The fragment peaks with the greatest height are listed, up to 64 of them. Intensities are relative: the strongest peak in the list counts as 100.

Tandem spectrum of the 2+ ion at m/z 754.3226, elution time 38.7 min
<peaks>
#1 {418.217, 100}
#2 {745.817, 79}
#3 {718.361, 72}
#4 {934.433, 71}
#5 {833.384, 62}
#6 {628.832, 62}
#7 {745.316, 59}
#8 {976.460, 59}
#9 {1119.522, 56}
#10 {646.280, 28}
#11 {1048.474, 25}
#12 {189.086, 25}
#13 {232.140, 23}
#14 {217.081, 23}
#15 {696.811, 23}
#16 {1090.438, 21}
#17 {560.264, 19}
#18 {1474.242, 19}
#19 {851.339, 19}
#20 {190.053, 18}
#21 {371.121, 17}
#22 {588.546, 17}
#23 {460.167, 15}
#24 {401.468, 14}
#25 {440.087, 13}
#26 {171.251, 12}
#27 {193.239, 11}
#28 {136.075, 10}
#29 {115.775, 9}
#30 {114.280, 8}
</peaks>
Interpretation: DTGDANTN[Deamidated]GKDWGR
Probability correct: 99%
Precursor error: -1.9 ppm | Intensity explained: 73% | Protein: Protein LYRIC (MTDH, Q86UE4) | Protein positions: 325-338 | Taxon: Homo sapiens | Residues whose order the peaks leave open: G3-D4, G9-D11, G13-R14
Fragment assignments:
189.086,a2
217.081,b2
232.140,y2
371.121,b4-H2O
418.217,y3
460.167,b5
560.264,y10^2
646.280,y12^2
696.811,y13^2
718.361,y6
745.316,p-H2O^2
745.817,p-NH3^2
833.384,y7
934.433,y8
1048.474,y9
1090.438,b11
1119.522,y10

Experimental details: Material from Homo sapiens was analysed. The method of fragmentation was HCD.